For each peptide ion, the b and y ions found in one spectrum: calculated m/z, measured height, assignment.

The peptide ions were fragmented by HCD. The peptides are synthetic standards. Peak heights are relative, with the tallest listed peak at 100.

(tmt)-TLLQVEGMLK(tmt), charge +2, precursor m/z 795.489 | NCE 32
1259.760 | 24 [y9] / 1214.702 | 22 [b9] / 1146.675 | 45 [y8] / 1101.618 | 29 [b8] / 1033.591 | 53 [y7]
970.577 | 18 [b7] / 913.556 | 52 [b6] / 905.533 | 59 [y6] / 806.464 | 81 [y5] / 784.513 | 49 [b5]
685.445 | 100 [b4] / 677.422 | 78 [y4] / 620.400 | 15 [y3] / 557.386 | 75 [b3] / 489.360 | 33 [y2]
444.302 | 79 [b2] / 376.276 | 74 [y1] / 331.218 | 54 [b1]

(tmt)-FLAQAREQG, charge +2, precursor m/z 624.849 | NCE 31
872.458 | 89 [y8] / 760.456 | 30 [b5] / 759.374 | 77 [y7] / 689.418 | 67 [b4] / 688.337 | 27 [y6]
587.333 | 76 [b8(2+)] / 561.360 | 64 [b3] / 560.279 | 15 [y5] / 523.303 | 57 [b7(2+)] / 490.323 | 57 [b2]
458.782 | 65 [b6(2+)] / 377.239 | 100 [b1] / 204.098 | 19 [y2]

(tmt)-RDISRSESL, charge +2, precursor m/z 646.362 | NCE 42
906.453 | 73 [y8] / 791.426 | 94 [y7] / 701.414 | 16 [b4] / 678.342 | 66 [y6] / 614.382 | 7 [b3]
591.310 | 17 [y5] / 580.815 | 100 [b8(2+)] / 537.299 | 60 [b7(2+)] / 501.298 | 80 [b2] / 472.777 | 9 [b6(2+)]
429.261 | 49 [b5(2+)] / 386.271 | 71 [b1] / 219.134 | 62 [y2] / 132.102 | 36 [y1]

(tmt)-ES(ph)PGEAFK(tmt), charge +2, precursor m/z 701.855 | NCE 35
877.498 | 100 [y6] / 809.328 | 6 [b5] / 780.445 | 7 [y5] / 723.424 | 7 [y4] / 594.381 | 26 [y3]
526.211 | 23 [b2] / 523.344 | 24 [y2] / 376.276 | 62 [y1] / 359.213 | 36 [b1]

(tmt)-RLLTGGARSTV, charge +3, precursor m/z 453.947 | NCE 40
974.563 | 8 [y10] / 898.567 | 6 [b7] / 861.479 | 12 [y9] / 827.530 | 6 [b6] / 748.395 | 56 [y8]
647.347 | 100 [y7] / 621.878 | 1 [b10(2+)] / 612.439 | 4 [b3] / 590.326 | 33 [y6] / 571.354 | 1 [b9(2+)]
533.304 | 12 [y5] / 527.838 | 4 [b8(2+)] / 499.355 | 6 [b2] / 462.267 | 5 [y4] / 449.787 | 65 [b7(2+)]
414.269 | 71 [b6(2+)] / 386.271 | 19 [b1] / 385.758 | 10 [b5(2+)] / 374.701 | 1 [y8(2+)] / 357.247 | 10 [b4(2+)]
306.723 | 13 [b3(2+)] / 306.166 | 4 [y3] / 295.666 | 1 [y6(2+)] / 250.181 | 18 [b2(2+)] / 219.134 | 24 [y2]
193.639 | 92 [b1(2+)] / 118.086 | 31 [y1]

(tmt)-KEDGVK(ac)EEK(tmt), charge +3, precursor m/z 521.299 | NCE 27
928.530 | 9 [b6] / 804.466 | 39 [y4] / 758.425 | 58 [b5] / 659.356 | 34 [b4] / 634.361 | 100 [y3]
602.335 | 13 [b3] / 529.290 | 9 [b7(2+)] / 505.318 | 68 [y2] / 487.308 | 15 [b2] / 464.769 | 24 [b6(2+)]
452.271 | 6 [y5(2+)] / 402.737 | 87 [y4(2+)] / 376.276 | 39 [y1] / 330.182 | 4 [b4(2+)]

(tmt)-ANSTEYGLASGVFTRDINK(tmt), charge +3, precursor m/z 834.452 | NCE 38
1769.975 | 7 [y14] / 1606.911 | 10 [y13] / 1436.806 | 12 [y11] / 1379.700 | 5 [b12] / 1365.769 | 11 [y10]
1280.632 | 13 [b11] / 1278.737 | 8 [y9] / 1223.611 | 5 [b10] / 1136.578 | 16 [b9] / 1122.647 | 8 [y7]
1101.074 | 4 [y18(2+)] / 1065.541 | 25 [b8] / 1063.539 | 6 [b18(2+)] / 1044.052 | 3 [y17(2+)] / 1006.518 | 4 [b17(2+)]
1000.536 | 3 [y16(2+)] / 975.578 | 3 [y6] / 952.457 | 91 [b7] / 949.976 | 14 [b16(2+)] / 895.436 | 32 [b6]
892.462 | 3 [b15(2+)] / 885.491 | 12 [y14(2+)] / 874.531 | 3 [y5] / 803.959 | 7 [y13(2+)] / 775.449 | 5 [y12(2+)]
732.373 | 100 [b5] / 718.907 | 4 [y11(2+)] / 718.430 | 34 [y4] / 683.388 | 7 [y10(2+)] / 639.872 | 7 [y9(2+)]
603.330 | 24 [b4] / 561.827 | 4 [y7(2+)] / 502.282 | 32 [b3] / 490.319 | 48 [y2] / 488.293 | 3 [y6(2+)]
437.769 | 3 [y5(2+)] / 415.250 | 45 [b2] / 376.276 | 92 [y1] / 302.205 | 8 [y3(2+)] / 301.207 | 77 [b1]

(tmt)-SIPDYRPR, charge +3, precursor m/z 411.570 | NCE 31
642.366 | 31 [b4] / 430.286 | 11 [b2] / 402.212 | 2 [y6(2+)] / 317.202 | 6 [b1] / 296.172 | 100 [y4(2+)]
272.172 | 7 [y2] / 175.119 | 4 [y1]

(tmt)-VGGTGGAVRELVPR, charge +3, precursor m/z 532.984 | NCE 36
1268.707 | 2 [y13] / 1226.705 | 2 [b11] / 1113.621 | 1 [b10] / 828.478 | 12 [b8] / 769.468 | 2 [y6]
729.409 | 56 [b7] / 711.917 | 25 [b13(2+)] / 663.391 | 100 [b12(2+)] / 658.372 | 42 [b6] / 634.857 | 78 [y13(2+)]
613.856 | 74 [b11(2+)] / 613.367 | 52 [y5] / 606.346 | 7 [y12(2+)] / 601.351 | 8 [b5] / 577.836 | 3 [y11(2+)]
557.314 | 41 [b10(2+)] / 544.329 | 10 [b4] / 498.801 | 2 [y9(2+)] / 492.793 | 21 [b9(2+)] / 484.324 | 34 [y4]
470.290 | 2 [y8(2+)] / 443.282 | 6 [b3] / 434.772 | 3 [y7(2+)] / 386.260 | 5 [b2] / 385.238 | 3 [y6(2+)]
371.240 | 14 [y3] / 329.239 | 19 [b1] / 272.172 | 42 [y2] / 175.119 | 43 [y1]

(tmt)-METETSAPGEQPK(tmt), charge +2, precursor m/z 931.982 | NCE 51
979.460 | 2 [b7] / 908.423 | 13 [b6] / 821.391 | 26 [b5] / 787.451 | 1 [y5] / 730.430 | 1 [y4]
720.344 | 60 [b4] / 601.387 | 1 [y3] / 591.301 | 43 [b3] / 490.253 | 100 [b2] / 473.328 | 69 [y2]
376.276 | 40 [y1] / 361.211 | 82 [b1]

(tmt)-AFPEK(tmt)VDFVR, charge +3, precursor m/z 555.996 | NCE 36
1218.704 | 5 [y8] / 746.434 | 20 [b9(2+)] / 696.900 | 31 [b8(2+)] / 683.390 | 20 [y9(2+)] / 674.371 | 6 [b4]
635.351 | 2 [y5] / 623.366 | 100 [b7(2+)] / 609.856 | 22 [y8(2+)] / 565.852 | 6 [b6(2+)] / 536.283 | 3 [y4]
516.318 | 17 [b5(2+)] / 496.808 | 9 [y6(2+)] / 448.276 | 22 [b2] / 421.256 | 46 [y3] / 301.207 | 17 [b1]
274.187 | 2 [y2] / 175.119 | 37 [y1]